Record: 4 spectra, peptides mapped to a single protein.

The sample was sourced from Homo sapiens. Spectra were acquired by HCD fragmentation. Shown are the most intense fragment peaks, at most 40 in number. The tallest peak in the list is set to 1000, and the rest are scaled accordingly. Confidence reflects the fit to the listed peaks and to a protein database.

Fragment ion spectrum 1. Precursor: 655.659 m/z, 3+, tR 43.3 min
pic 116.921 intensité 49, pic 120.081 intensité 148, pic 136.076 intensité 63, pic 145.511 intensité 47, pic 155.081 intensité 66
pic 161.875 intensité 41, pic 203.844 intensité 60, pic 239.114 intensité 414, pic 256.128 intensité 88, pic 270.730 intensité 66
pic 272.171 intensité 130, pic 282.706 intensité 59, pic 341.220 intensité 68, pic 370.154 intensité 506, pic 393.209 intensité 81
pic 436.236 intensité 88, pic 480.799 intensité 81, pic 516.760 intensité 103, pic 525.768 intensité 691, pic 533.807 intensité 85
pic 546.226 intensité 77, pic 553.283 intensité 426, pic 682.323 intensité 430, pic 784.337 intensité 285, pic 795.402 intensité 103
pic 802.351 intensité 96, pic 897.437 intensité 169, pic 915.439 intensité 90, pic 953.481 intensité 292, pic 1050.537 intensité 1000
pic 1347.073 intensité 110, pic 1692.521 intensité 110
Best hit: THMPTFSIPGTLESGHPR
Match confidence: near certain
Fragment matches:
| m/z | ion |
|---|---|
| 272.171 | y2+ +PR |
| 553.283 | y5+ +SGH |
| 682.323 | y6+ +E |
| 795.402 | y7+ +L |
| 953.481 | y9+ +GT |
| 1050.537 | y10+ +P |
| 525.768 | y10++ |
| 239.114 | b2+ +TH |
| 370.154 | b3+ +M |
| 802.351 | b7+ |
| 915.439 | b8+ +I |
| 516.760 | y10-H2O++ |
| 784.337 | b7-H2O+ |
| 897.437 | b8-H2O+ |
| 155.081 | internal PG |
| 256.128 | internal PGT |
| 120.081 | immonium F |

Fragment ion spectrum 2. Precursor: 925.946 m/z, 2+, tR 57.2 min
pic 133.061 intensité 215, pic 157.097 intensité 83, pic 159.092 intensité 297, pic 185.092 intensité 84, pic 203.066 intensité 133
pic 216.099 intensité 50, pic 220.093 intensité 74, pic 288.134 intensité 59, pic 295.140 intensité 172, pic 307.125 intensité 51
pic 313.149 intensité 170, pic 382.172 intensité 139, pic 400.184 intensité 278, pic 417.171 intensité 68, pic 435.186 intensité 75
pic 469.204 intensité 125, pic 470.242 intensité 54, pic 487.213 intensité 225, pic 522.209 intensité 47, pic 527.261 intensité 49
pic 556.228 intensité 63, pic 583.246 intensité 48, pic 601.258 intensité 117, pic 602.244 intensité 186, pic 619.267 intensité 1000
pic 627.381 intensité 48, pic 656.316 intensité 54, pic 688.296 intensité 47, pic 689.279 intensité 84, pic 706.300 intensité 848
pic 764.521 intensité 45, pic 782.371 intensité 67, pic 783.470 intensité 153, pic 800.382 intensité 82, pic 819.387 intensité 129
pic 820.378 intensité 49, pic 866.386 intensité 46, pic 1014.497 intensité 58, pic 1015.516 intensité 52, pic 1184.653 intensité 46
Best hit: LSWTWGSLTLSPSQSSN
Match confidence: near certain
Fragment matches:
| m/z | ion |
|---|---|
| 133.061 | y1+ +N |
| 220.093 | y2+ +S |
| 307.125 | y3+ +S |
| 435.186 | y4+ +Q |
| 619.267 | y6+ +PS |
| 706.300 | y7+ +S |
| 819.387 | y8+ +L |
| 203.066 | y2-NH3+ |
| 417.171 | y4-H2O+ |
| 601.258 | y6-H2O+ |
| 602.244 | y6-NH3+ |
| 688.296 | y7-H2O+ |
| 689.279 | y7-NH3+ |
| 470.242 | b4-H2O+ |
| 656.316 | b5-H2O+ |
| 1014.497 | b9-H2O+ |
| 157.097 | internal SP-CO |
| 185.092 | internal SP |
| 216.099 | internal SQ |
| 288.134 | internal WT |
| 295.140 | internal PSQ-H2O |
| 313.149 | internal PSQ |
| 400.184 | internal SPSQ |
| 487.213 | internal PSQSS |
| 159.092 | immonium W |

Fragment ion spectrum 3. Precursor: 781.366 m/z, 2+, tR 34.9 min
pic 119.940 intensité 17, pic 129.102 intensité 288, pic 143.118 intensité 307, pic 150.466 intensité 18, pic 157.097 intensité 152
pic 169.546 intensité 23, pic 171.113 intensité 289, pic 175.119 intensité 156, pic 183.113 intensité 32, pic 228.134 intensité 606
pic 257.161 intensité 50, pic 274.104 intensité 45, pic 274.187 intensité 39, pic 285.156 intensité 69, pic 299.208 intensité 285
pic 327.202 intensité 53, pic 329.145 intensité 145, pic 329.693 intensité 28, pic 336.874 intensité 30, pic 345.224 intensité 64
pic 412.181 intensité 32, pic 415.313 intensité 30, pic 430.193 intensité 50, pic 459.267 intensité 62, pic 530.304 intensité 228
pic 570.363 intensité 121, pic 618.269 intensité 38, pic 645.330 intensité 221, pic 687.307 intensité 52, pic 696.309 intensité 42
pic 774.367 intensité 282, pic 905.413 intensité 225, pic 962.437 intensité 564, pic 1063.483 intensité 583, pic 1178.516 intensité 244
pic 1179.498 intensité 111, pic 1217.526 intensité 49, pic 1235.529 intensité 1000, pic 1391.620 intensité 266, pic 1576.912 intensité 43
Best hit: AVGVGDTGMEDANAVR
Match confidence: near certain
Fragment matches:
| m/z | ion |
|---|---|
| 175.119 | y1+ +R |
| 274.187 | y2+ +V |
| 345.224 | y3+ +A |
| 459.267 | y4+ +N |
| 530.304 | y5+ +A |
| 645.330 | y6+ +D |
| 774.367 | y7+ +E |
| 905.413 | y8+ +M |
| 962.437 | y9+ +G |
| 1063.483 | y10+ +T |
| 1178.516 | y11+ +D |
| 1235.529 | y12+ +G |
| 618.269 | y12++ |
| 1391.620 | y14+ +GV |
| 696.309 | y14++ |
| 171.113 | b2+ +AV |
| 228.134 | b3+ +G |
| 327.202 | b4+ +V |
| 257.161 | y2-NH3+ |
| 687.307 | y14-H2O++ |
| 143.118 | a2+ |
| 299.208 | a4+ |
| 129.102 | internal VG-CO |
| 157.097 | internal VG |
| 274.104 | internal GDT |
| 285.156 | internal NAV |
| 329.145 | internal GVGD |

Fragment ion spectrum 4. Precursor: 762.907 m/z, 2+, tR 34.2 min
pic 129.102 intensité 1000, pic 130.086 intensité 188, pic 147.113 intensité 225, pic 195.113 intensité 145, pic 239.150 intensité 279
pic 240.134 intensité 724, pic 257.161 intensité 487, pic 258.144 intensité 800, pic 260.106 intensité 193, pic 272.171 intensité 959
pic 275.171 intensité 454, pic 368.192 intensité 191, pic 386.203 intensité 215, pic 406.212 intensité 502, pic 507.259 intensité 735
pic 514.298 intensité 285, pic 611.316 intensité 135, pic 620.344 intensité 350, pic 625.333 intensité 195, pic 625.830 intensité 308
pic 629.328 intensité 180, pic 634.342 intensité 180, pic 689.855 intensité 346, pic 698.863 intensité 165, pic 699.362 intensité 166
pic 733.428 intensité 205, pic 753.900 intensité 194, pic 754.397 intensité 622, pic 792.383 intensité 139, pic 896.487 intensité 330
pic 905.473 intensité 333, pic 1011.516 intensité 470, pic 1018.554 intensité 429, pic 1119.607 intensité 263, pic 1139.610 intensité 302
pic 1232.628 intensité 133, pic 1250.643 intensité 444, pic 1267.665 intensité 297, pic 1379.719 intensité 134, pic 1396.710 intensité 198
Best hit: KEQKDYLLTMQK
Match confidence: near certain
Fragment matches:
| m/z | ion |
|---|---|
| 147.113 | y1+ +K |
| 275.171 | y2+ +Q |
| 406.212 | y3+ +M |
| 507.259 | y4+ +T |
| 620.344 | y5+ +L |
| 733.428 | y6+ +L |
| 896.487 | y7+ +Y |
| 1011.516 | y8+ +D |
| 1139.610 | y9+ +K |
| 1267.665 | y10+ +Q |
| 634.342 | y10++ |
| 1396.710 | y11+ +E |
| 698.863 | y11++ |
| 258.144 | b2+ +KE |
| 386.203 | b3+ +Q |
| 514.298 | b4+ +K |
| 629.328 | b5+ +D |
| 792.383 | b6+ +Y |
| 905.473 | b7+ +L |
| 1018.554 | b8+ +L |
| 1119.607 | b9+ +T |
| 1250.643 | b10+ +M |
| 625.830 | b10++ |
| 689.855 | b11++ +Q |
| 129.102 | y1-H2O+ |
| 130.086 | y1-NH3+ |
| 257.161 | y2-H2O+ |
| 625.333 | y10-H2O++ |
| 240.134 | b2-H2O+ |
| 368.192 | b3-H2O+ |
| 611.316 | b5-H2O+ |
| 1232.628 | b10-H2O+ |
| 753.900 | precursor-H2O++ |
| 754.397 | precursor-NH3++ |
| 260.106 | internal MQ |
| 699.362 | y11++ 13C |

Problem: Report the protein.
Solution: Sialic acid-binding Ig-like lectin 12 (SIGLEC12, Q96PQ1).

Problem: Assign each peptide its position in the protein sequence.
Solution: KEQKDYLLTMQK (19-30), THMPTFSIPGTLESGHPR (272-289), LSWTWGSLTLSPSQSSN (411-427), AVGVGDTGMEDANAVR (513-528).

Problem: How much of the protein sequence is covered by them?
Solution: Coverage 11% (63/595 residues).